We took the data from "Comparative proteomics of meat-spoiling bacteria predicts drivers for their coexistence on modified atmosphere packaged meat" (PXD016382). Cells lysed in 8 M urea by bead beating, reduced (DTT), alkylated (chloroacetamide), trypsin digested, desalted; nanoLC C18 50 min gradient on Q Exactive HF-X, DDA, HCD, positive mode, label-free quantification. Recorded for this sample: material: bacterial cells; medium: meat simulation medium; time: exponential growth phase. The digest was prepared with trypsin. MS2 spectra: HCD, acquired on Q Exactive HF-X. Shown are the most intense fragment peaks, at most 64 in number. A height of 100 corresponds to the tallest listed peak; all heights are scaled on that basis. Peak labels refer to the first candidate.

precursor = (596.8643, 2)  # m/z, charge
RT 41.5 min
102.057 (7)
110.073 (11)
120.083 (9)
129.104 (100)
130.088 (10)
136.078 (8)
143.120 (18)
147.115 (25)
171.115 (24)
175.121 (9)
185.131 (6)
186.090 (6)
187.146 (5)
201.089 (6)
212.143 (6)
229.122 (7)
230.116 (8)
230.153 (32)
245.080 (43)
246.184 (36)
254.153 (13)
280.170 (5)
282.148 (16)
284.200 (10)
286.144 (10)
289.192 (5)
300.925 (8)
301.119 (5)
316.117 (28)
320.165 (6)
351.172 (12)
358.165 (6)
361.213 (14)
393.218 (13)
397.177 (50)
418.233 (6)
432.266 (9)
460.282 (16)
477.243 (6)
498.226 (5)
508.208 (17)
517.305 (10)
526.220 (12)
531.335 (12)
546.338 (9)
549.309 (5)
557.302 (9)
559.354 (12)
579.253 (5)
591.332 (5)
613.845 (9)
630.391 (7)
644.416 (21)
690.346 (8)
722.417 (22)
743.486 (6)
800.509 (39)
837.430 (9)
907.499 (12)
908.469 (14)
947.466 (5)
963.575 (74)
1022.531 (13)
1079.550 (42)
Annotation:
m/z 175.121: y1 +R
m/z 432.266: y4 +GSI
m/z 531.335: y5 +V
m/z 644.416: y6 +L
m/z 743.486: y7 +V
m/z 800.509: y8 +G
m/z 963.575: y9 +Y
m/z 546.338: y10 2+ +K
m/z 230.153: b2 +TK
m/z 393.218: b3 +Y
m/z 549.309: b5 +GV
m/z 212.143: b2-H2O
m/z 320.165: int. YGV
m/z 136.078: imm Y
Top hit: TKYGVLVGSIR [0.99]
Modifications: none
Calculated monoisotopic mass: 1191.6976 Da
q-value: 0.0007
Looks chimeric with: IPGSHVIIHSANPSDETLVEAAK (4+), giving y1 147.115, y3 289.192, y4 418.233, y5 517.305, b6 591.332, y6 630.391